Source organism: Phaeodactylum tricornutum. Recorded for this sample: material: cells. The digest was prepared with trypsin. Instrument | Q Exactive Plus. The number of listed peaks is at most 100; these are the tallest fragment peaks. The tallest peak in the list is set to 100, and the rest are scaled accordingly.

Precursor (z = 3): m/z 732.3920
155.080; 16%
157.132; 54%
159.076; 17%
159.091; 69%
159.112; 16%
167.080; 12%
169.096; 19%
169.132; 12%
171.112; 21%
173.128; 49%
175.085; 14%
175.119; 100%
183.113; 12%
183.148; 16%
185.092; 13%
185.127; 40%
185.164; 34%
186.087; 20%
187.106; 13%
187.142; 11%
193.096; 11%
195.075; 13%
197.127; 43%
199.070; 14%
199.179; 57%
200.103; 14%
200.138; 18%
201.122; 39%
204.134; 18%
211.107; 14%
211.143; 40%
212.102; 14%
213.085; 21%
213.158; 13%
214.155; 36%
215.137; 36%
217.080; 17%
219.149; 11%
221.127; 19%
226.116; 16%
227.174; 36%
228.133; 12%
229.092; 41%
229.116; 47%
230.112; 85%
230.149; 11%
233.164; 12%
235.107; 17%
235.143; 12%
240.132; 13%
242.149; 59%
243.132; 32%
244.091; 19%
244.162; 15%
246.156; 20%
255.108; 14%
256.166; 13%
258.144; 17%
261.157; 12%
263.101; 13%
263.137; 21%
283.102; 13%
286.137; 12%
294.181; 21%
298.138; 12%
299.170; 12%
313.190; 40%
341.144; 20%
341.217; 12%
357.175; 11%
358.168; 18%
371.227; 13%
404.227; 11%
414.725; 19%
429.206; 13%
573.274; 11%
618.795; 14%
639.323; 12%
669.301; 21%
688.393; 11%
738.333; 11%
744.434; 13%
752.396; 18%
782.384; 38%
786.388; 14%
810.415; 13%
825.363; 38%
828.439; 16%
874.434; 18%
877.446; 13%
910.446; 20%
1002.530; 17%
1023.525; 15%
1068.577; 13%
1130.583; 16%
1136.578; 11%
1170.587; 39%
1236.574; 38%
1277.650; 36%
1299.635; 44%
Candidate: TQQAVAALLEFLQLHNQDR
Confidence: firm, 99%
Modifications: none
Mass error: +2.1 ppm
Share of listed intensity explained: 23%
Bonds covered: 10 of 18
From protein: Aspartoacylase (PHATR_44003, B5Y517)
Position in protein: 203-221
Protein's organism: Phaeodactylum tricornutum
Residues whose order the peaks leave open: T1-Q2, V5-L9, H15-D18
Fragment annotation: y1 (175.119) | b2-H2O (212.102) | b2-NH3 (213.085) | b2 (230.112) | AVA internal (242.149) | QAV internal (299.170) | b3-NH3 (341.144) | b3 (358.168) | b4 (429.206) | y5 (669.301) | y6 (782.384) | y7 (910.446) | y8 (1023.525) | y9 (1170.587) | y10 (1299.635)